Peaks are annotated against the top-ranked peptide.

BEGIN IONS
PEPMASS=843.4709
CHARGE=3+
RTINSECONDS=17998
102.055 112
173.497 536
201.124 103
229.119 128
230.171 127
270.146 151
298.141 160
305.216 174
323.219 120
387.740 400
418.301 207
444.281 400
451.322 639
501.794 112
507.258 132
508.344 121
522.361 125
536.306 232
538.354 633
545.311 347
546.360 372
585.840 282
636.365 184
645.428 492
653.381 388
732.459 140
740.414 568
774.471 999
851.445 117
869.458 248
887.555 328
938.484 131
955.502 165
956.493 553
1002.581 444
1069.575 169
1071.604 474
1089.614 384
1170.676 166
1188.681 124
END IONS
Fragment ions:
102.055: imm(E)
201.124: int VT
229.119: int VE
305.216: whole tag
418.301: b1
451.322: y1
538.354: y2
546.360: b2
645.428: b3
653.381: y3
740.414: y4
774.471: b4
851.445: y5-H2O
869.458: y5
887.555: b5
938.484: y6-H2O
956.493: y6
1002.581: b6
1069.575: y7
1071.604: b7-H2O
1089.614: b7
1170.676: b8-H2O
1188.681: b8
Proposed sequence: (tmtpro)-LQVELDSVTGLLSQ(deam)SDSK(tmtpro)
Confidence: 0.99
Modified residues: a TMTpro tag on the N-terminus, deamidation on Q14 and a TMTpro tag on K18; Elemental formula: C97[13C]14H188N22[15N]4O39; Monoisotopic mass: 2527.3878 Da; Precursor mass error: +1.2 ppm; Bonds covered: 15 of 17; Protein: Myosin-9 (Myh9, Q8VDD5); Neutral mass: 2527.391 Da

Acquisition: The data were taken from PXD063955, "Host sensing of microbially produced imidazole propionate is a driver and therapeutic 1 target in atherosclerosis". This sample is of Mus musculus origin. Proteins were cut into peptides with trypsin. How were the spectra acquired? On Orbitrap Fusion, using HCD.